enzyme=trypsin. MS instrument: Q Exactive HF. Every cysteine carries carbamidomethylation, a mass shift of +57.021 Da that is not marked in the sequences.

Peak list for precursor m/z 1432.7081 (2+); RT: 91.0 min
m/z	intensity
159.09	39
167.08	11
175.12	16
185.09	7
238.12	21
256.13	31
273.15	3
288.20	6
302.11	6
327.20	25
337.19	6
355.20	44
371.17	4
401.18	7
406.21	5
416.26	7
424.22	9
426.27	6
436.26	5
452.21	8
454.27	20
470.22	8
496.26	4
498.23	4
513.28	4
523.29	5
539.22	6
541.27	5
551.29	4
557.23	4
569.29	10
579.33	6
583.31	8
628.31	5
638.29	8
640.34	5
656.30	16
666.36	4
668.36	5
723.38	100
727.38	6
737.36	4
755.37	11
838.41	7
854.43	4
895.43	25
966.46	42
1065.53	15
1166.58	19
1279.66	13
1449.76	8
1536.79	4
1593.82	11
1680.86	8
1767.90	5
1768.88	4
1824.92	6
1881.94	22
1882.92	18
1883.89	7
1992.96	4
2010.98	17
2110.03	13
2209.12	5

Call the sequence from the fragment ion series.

Precursor (2+) at m/z 1432.7081: neutral mass 2863.402 Da.

y series from the C-terminal end, starting value H2O + H+ (19.018):
y1 175.12: +156.10 = R
y2 288.20: +113.08 = L/I
y3 416.26: +128.06 = Q
y4 579.33: +163.07 = Y
y5 666.36: +87.03 = S
y6 723.38: +57.02 = G
y7 838.41: +115.03 = D
y8 895.43: +57.02 = G
y9 966.46: +71.03 = A
y10 1065.53: +99.07 = V
y11 1166.58: +101.05 = T
y12 1279.66: +113.08 = L/I
y14 1449.76: +170.10 = a gap that could be A + V, or G + L/I
y15 1536.79: +87.03 = S
y16 1593.82: +57.03 = G
y17 1680.86: +87.04 = S
y18 1767.90: +87.04 = S
y19 1824.92: +57.02 = G
y20 1881.94: +57.02 = G
y21 2010.98: +129.04 = E
y23 2209.12: +198.14 = a gap consistent with V + V
From the end of the y ladder to the whole peptide (MH+): 655.29 = an unresolved gap

b ladder from the N-terminus, baseline proton = 1.007:
b ion 401.18: +400.17 = an unresolved gap
b ion 498.23: +97.05 = P
b ion 656.30: +158.07 = a gap that could be A + S, or G + T
b ion 755.37: +99.07 = V
b ion 854.43: +99.06 = V

Together the steps give <400.17>P<158.07>VVEGGSSGS<170.10>LTVAGDGSYQLR, with each open stretch written as its mass. Leu and Ile weigh the same, so both are written L.

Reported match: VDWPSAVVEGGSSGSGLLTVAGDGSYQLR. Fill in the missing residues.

- VDW: calculated 400.175, observed 400.17
- SA: calculated 158.069, observed 158.07
- GL: calculated 170.106, observed 170.10
The whole peptide comes to 2863.399 Da, against 2863.402 measured.

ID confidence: 99%
Annotation:
mz,ion
175.12,y1+
288.20,y2+
416.26,y3+
579.33,y4+
666.36,y5+
723.38,y6+
838.41,y7+
895.43,y8+
966.46,y9+
1065.53,y10+
1166.58,y11+
1279.66,y12+
1449.76,y14+
1536.79,y15+
1593.82,y16+
1680.86,y17+
1767.90,y18+
1824.92,y19+
1881.94,y20+
2010.98,y21+
2110.03,y22+
2209.12,y23+
401.18,b3+
498.23,b4+
656.30,b6+
755.37,b7+
854.43,b8+
1992.96,y21-H2O+
638.29,b6-H2O+
737.36,b7-H2O+
628.31,a6+
727.38,a7+
167.08,int(PS-H2O)
185.09,int(PS)
238.12,int(PSA-H2O)
256.13,int(PSA)
302.11,int(DW)
355.20,int(PSAV)
371.17,int(WPS)
454.27,int(PSAVV)
583.31,int(PSAVVE)
159.09,imm(W)